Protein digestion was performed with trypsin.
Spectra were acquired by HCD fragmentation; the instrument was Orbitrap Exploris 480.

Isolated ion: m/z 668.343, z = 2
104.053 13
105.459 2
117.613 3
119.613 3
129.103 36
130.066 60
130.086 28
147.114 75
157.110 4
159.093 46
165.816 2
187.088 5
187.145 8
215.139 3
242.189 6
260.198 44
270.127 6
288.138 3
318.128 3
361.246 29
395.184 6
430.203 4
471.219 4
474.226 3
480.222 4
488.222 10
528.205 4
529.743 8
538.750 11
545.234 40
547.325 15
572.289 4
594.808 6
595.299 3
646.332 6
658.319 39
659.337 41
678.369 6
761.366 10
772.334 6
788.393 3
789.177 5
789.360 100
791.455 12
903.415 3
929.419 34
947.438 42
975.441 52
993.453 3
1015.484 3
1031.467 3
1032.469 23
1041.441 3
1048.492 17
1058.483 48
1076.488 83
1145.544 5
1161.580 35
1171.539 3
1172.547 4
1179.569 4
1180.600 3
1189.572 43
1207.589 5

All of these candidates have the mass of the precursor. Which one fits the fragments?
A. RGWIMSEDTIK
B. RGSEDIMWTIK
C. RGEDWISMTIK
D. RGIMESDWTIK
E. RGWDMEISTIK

Final answer: B, RGSEDIMWTIK. Matching b and y ions: 10 for A, 17 for B, 10 for C, 13 for D and 10 for E.

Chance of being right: 99%
Peak annotations:
| m/z | ion |
|---|---|
| 147.114 | y1 |
| 260.198 | y2 |
| 361.246 | y3 |
| 547.325 | y4 |
| 678.369 | y5 |
| 791.455 | y6 |
| 1179.569 | y10 |
| 430.203 | b4 |
| 545.234 | b5 |
| 658.319 | b6 |
| 789.360 | b7 |
| 395.184 | b7++ |
| 975.441 | b8 |
| 488.222 | b8++ |
| 1076.488 | b9 |
| 538.750 | b9++ |
| 1189.572 | b10 |
| 129.103 | y1-H2O |
| 130.086 | y1-NH3 |
| 242.189 | y2-H2O |
| 528.205 | b5-NH3 |
| 772.334 | b7-NH3 |
| 1058.483 | b9-H2O |
| 529.743 | b9-H2O++ |
| 1172.547 | b10-NH3 |
| 761.366 | a7 |
| 1048.492 | a9 |
| 1161.580 | a10 |
| 659.337 | precursor-H2O++ |
| 187.145 | internal TI-CO |
| 215.139 | internal TI |
| 270.127 | internal WT-H2O |
| 288.138 | internal WT |
| 318.128 | internal MW |
| 104.053 | imm. M |
| 159.093 | imm. W |